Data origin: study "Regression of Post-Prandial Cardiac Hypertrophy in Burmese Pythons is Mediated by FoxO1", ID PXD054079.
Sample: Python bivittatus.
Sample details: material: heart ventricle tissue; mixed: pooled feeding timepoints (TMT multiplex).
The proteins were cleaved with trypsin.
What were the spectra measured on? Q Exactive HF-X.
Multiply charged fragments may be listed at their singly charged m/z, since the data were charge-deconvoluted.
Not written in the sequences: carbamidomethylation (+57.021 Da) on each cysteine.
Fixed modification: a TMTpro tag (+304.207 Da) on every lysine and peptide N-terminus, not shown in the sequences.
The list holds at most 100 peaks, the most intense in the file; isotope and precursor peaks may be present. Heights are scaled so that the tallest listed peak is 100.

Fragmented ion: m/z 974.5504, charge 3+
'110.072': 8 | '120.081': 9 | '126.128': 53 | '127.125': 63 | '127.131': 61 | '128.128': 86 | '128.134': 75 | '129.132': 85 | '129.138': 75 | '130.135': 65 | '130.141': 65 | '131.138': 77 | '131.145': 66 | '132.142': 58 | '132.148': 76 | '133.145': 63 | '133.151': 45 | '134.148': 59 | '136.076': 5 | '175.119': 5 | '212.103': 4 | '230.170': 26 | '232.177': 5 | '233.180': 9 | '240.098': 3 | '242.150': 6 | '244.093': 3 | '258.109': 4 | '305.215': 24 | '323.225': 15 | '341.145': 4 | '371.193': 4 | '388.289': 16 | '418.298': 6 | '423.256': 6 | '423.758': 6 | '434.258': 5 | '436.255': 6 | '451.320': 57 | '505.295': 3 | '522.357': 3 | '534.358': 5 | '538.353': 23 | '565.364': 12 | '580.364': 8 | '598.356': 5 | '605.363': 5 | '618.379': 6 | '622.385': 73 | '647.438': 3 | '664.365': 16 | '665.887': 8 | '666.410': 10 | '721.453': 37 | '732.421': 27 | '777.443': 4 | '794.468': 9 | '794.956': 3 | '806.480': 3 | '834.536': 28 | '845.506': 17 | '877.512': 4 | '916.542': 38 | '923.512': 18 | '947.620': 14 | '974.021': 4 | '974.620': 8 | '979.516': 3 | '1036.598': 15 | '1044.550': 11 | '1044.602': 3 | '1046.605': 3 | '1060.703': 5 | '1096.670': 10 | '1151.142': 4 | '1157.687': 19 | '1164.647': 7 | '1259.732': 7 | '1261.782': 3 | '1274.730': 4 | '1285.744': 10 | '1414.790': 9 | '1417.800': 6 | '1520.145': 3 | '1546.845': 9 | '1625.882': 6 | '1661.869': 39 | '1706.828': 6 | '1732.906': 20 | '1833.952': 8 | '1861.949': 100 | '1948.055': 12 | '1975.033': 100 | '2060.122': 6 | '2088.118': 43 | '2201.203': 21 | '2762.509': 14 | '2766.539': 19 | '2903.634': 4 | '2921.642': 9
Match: MIDKYASEDAELLLVGNK (prob. 0.99)
Elemental formula: C112[13C]21H220N24[15N]6O39S; Precursor mass error: -3.7 ppm; Share of listed intensity explained: 78%; Bonds covered: 16 of 17; Taxon: Python bivittatus; Measured neutral mass: 2920.629 Da; Residues whose order the peaks leave open: I2-D3
Peak identities:
tag reporter 126.128
tag reporter 127.125
tag reporter 127.131
tag reporter 128.128
tag reporter 128.134
tag reporter 129.132
tag reporter 129.138
tag reporter 130.135
tag reporter 130.141
tag reporter 131.138
tag reporter 131.145
tag reporter 132.142
tag reporter 132.148
tag reporter 133.145
tag reporter 133.151
tag reporter 134.148
Y immonium 136.076
tag ion 305.215
b1 436.255
y1 451.320
y2 565.364
y3-NH3 605.363
y3 622.385
b3 664.365
b6++ 665.887
y4 721.453
y5 834.536
y6 947.620
b12-NH3++ 979.516
y7 1060.703
b4 1096.670
b5 1259.732
b7 1417.800
b8 1546.845
b9 1661.869
b10 1732.906
a11 1833.952
b11 1861.949
b12 1975.033
a13 2060.122
b13 2088.118
b14 2201.203
precursor 2921.642